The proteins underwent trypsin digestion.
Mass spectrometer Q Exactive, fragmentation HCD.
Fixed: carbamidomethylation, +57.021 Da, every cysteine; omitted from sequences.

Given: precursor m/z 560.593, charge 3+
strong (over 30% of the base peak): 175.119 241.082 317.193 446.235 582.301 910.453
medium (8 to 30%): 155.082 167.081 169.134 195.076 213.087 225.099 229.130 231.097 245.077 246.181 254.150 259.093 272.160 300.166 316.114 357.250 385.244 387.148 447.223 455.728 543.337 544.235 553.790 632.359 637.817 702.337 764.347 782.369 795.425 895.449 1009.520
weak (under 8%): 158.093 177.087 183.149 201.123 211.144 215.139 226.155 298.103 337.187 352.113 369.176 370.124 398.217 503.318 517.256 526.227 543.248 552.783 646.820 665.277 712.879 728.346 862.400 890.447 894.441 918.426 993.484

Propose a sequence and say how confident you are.
EEEEGPVDYEKEVK 99%

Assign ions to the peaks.
231.097 -> a2; 241.082 -> b2-18; 246.181 -> y2; 254.150 -> internal GPV; 259.093 -> b2; 298.103 -> internal EEG-18; 316.114 -> internal EEG; 369.176 -> internal GPVD; 370.124 -> b3-18; 398.217 -> y6^2+; 455.728 -> y7^2+; 503.318 -> y4; 553.790 -> y9^2+; 582.301 -> y10^2+; 632.359 -> y5; 637.817 -> y11-18^2+; 646.820 -> y11^2+; 702.337 -> y12-18^2+; 795.425 -> y6; 910.453 -> y7; 1009.520 -> y8

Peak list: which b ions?
b2.

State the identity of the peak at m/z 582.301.
The ion at m/z 582.301 is y10^2+, corresponding to the last 10 residues (GPVDYEKEVK), charge 2+.

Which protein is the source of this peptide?
Abscisic stress-ripening protein 2 (LOC104229871, A0A1U7WUB5, Nicotiana sylvestris), residues 16 to 29; it is shared, with other genes numbering 2.